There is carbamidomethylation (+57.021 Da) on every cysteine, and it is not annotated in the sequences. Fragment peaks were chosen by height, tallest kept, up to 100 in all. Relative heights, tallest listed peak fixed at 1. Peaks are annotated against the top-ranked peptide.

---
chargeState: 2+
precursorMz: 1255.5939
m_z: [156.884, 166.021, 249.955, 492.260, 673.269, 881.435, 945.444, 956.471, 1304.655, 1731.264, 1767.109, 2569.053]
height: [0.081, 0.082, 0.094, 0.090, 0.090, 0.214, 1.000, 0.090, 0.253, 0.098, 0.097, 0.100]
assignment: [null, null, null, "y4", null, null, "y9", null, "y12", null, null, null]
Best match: SDFAAACQNAGIVFIGPSPDVM(ox)AR
Chance of being right: 0.60

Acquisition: Taxonomy: Caenorhabditis elegans. Sample details: material: whole worm lysate, RNA bait pulldown; time: gravid adult; medium: NGM plates with E. coli HB101. Digestion: trypsin. The spectra were recorded on Q Exactive. These are deconvoluted peaks, so an ion of higher charge, the precursor included, can appear at its 1+ m/z.